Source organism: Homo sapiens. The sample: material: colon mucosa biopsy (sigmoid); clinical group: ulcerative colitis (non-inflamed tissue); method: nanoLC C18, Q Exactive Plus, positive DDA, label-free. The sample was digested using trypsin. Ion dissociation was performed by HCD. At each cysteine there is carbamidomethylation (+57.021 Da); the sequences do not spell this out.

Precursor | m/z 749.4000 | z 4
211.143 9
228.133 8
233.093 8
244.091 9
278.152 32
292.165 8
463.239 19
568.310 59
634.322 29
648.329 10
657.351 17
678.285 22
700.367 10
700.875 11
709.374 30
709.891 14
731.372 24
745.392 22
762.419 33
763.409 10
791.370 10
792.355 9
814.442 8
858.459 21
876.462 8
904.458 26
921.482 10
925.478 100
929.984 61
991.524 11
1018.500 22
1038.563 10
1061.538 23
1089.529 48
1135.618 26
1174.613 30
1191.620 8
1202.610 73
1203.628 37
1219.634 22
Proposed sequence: TMSSRDLLNALKSVINDPIYKENIMK at M+1
Match probability: 90%
Molecular formula: C130H221N35O41S2 | Cleavages seen: 14 of 25 | Neutral mass: 2993.571 Da (M+1 peak) | Order taken from the database: T1-M2, S3-D6, K12-S13, V14-D17, E22-I24, M25-K26
Matched peaks: int PI = 211.143; int LN = 228.133; b2 = 233.093; int EN = 244.091; y2 = 278.152; int YK = 292.165; y7²⁺ = 463.239; y9²⁺ = 568.310; y5 = 634.322; b12-NH3²⁺ = 657.351; b6 = 678.285; b13-H2O²⁺ = 700.367; b13-H2O²⁺ M+1 = 700.875; b13²⁺ = 709.374; y6-NH3 = 745.392; y6 = 762.419; b7 = 791.370; a8 = 876.462; b8 = 904.458; b17-NH3²⁺ = 921.482; y7 = 925.478; b17²⁺ = 929.984; b9 = 1018.500; y8 = 1038.563; a10 = 1061.538; b10 = 1089.529; y9 = 1135.618; a11 = 1174.613; b11 = 1202.610